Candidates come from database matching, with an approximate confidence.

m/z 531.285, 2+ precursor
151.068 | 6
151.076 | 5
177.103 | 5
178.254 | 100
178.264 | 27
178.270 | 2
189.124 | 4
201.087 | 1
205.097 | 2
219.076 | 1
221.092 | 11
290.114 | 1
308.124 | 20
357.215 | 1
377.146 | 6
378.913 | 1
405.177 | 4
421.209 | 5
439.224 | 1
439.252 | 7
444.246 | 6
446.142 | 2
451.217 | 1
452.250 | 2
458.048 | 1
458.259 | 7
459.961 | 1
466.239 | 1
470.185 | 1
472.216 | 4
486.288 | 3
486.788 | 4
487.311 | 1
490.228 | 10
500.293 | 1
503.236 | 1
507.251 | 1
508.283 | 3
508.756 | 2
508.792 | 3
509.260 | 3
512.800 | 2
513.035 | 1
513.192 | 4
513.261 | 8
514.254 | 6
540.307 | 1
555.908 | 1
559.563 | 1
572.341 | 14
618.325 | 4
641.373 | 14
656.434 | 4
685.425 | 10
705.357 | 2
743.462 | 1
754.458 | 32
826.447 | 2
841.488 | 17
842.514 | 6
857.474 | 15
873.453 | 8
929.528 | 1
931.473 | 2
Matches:
#1 GFGDLKSPAGL, 99%
Formula: C48H76N12O15
Calculated monoisotopic mass: 1060.5553 Da
Explained intensity: 21%
Backbone bonds with an ion: 6 of 10
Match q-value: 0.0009
Protein: Elongation factor 1-beta (EEF1B2, P24534)
Location: 2-12
Measured neutral mass: 1060.555 Da
Stretches of unproven order: G1-F2, G3-D4, P8-A9, G10-L11
Fragment matches:
151.068 | 6 "none"
151.076 | 5 "none"
177.103 | 5 "a2"
178.254 | 100 "none"
178.264 | 27 "none"
178.270 | 2 "none"
189.124 | 4 "y2"
201.087 | 1 "none"
205.097 | 2 "b2"
219.076 | 1 "none"
221.092 | 11 "none"
290.114 | 1 "none"
308.124 | 20 "none"
357.215 | 1 "y4"
377.146 | 6 "b4"
378.913 | 1 "none"
405.177 | 4 "none"
421.209 | 5 "none"
439.224 | 1 "none"
439.252 | 7 "none"
444.246 | 6 "y5"
446.142 | 2 "none"
451.217 | 1 "none"
452.250 | 2 "none"
458.048 | 1 "none"
458.259 | 7 "none"
459.961 | 1 "none"
466.239 | 1 "none"
470.185 | 1 "none"
472.216 | 4 "b5-H2O"
486.288 | 3 "none"
486.788 | 4 "none"
487.311 | 1 "none"
490.228 | 10 "b5"
500.293 | 1 "none"
503.236 | 1 "none"
507.251 | 1 "none"
508.283 | 3 "none"
508.756 | 2 "none"
508.792 | 3 "none"
509.260 | 3 "none"
512.800 | 2 "none"
513.035 | 1 "none"
513.192 | 4 "none"
513.261 | 8 "none"
514.254 | 6 "none"
540.307 | 1 "none"
555.908 | 1 "none"
559.563 | 1 "none"
572.341 | 14 "y6"
618.325 | 4 "b6"
641.373 | 14 "none"
656.434 | 4 "none"
685.425 | 10 "y7"
705.357 | 2 "b7"
743.462 | 1 "none"
754.458 | 32 "none"
826.447 | 2 "none"
841.488 | 17 "none"
842.514 | 6 "none"
857.474 | 15 "y9"
873.453 | 8 "b9"
929.528 | 1 "none"
931.473 | 2 "none"

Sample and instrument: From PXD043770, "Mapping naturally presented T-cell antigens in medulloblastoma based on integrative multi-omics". Sample from Homo sapiens. Sample conditions: material: brain tumor tissue; clinical group: medulloblastoma; extract: HLA class I immunoprecipitation (W6/32). No protease step here; the peptides were measured undigested. MS2 spectra: CID, acquired on Orbitrap Fusion Lumos.